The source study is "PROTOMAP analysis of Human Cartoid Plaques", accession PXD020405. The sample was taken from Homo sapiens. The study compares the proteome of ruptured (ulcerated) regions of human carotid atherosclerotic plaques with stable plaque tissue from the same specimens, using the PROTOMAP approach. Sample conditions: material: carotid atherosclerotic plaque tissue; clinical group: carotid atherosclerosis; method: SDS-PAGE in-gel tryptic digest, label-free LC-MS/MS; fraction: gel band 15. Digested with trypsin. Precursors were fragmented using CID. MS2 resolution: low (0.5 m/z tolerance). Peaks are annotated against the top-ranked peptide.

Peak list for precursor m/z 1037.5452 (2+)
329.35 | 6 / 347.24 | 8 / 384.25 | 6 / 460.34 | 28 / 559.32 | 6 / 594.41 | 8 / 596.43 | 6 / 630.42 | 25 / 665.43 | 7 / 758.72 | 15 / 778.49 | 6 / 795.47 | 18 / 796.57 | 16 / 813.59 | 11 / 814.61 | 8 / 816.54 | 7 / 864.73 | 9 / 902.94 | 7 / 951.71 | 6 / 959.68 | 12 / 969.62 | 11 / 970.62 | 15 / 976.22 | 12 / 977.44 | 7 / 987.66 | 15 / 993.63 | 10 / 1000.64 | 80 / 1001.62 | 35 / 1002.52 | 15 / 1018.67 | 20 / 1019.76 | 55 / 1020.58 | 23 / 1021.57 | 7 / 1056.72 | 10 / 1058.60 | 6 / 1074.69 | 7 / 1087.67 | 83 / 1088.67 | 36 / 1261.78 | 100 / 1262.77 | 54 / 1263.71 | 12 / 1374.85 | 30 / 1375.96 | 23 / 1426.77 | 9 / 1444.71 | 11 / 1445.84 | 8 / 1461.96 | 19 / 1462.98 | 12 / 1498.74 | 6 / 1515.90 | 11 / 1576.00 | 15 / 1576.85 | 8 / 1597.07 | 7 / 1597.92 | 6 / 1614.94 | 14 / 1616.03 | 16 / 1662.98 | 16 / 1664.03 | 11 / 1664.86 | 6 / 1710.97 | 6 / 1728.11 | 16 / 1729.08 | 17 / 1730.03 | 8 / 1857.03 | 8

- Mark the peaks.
  y3-18: 329.35
y3: 347.24
a5: 384.25
y4: 460.34
y5: 559.32
b7-17: 596.43
y6: 630.42
b9-18: 795.47
b9: 813.59
y8: 816.54
y19(2+) or a10: 959.68
b10-18: 969.62
b10-17: 970.62
b10: 987.66
y10: 1000.64
y10+i: 1001.62
b11-18: 1056.72
b11: 1074.69
y11: 1087.67
y11+i: 1088.67
y12: 1261.78
y12+i: 1262.77
y13: 1374.85
y13+i: 1375.96
b15-18: 1426.77
b15: 1444.71
b15+i: 1445.84
y14: 1461.96
y14+i: 1462.98
b16-17: 1498.74
b16: 1515.90
y15: 1576.00
y15+i: 1576.85
b17-18: 1597.07
b17: 1614.94
b17+i: 1616.03
y16: 1662.98
y16+i: 1664.03
b18-17: 1710.97
b18: 1728.11
b18+i: 1729.08
b19: 1857.03

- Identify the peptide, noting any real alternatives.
  #1 VGLAASNSLC[Propionamide]SPSSVAVIEAK: very likely, 90%

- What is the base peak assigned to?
  m/z 1261.78 corresponds to y12, i.e. the last 12 residues (CSPSSVAVIEAK), charge 1+.

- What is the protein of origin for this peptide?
  ADAM DEC1 (ADAMDEC1, O15204), residues 319 to 339.